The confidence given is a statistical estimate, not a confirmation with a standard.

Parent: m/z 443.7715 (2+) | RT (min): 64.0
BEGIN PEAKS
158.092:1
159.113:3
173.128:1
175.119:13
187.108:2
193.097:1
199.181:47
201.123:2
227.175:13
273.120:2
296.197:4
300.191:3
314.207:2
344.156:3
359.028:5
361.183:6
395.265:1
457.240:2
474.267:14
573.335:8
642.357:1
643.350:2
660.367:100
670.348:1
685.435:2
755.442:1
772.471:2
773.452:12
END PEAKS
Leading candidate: IISVIADR
Match probability: 0.99
Modifications: none | Calculated mass: 885.5284 Da | Bond coverage: 6 of 7 | Taxon: Aquifex aeolicus | Neutral mass: 885.528 Da
Ions assigned: {"y1": 175.119, "y3": 361.183, "y4": 474.267, "y5": 573.335, "y6": 660.367, "y7": 773.452, "b2": 227.175, "b3": 314.207, "y1-17": 158.092, "y2-17": 273.120, "y3-17": 344.156, "y4-17": 457.240, "y6-18": 642.357, "y7-18": 755.442, "b3-18": 296.197, "b4-18": 395.265, "a2": 199.181, "int SV-28": 159.113, "int IS-28": 173.128, "int SV": 187.108, "int IS": 201.123, "int ISV": 300.191}

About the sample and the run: Taxon: Aquifex aeolicus. The sample: strain: VF5; material: cells; medium: SME mineral medium with H2/CO2 and thiosulfate; time: late exponential phase; extract: soluble fraction. The peptides result from digestion with trypsin. Fragmentation: HCD; instrument: Q Exactive.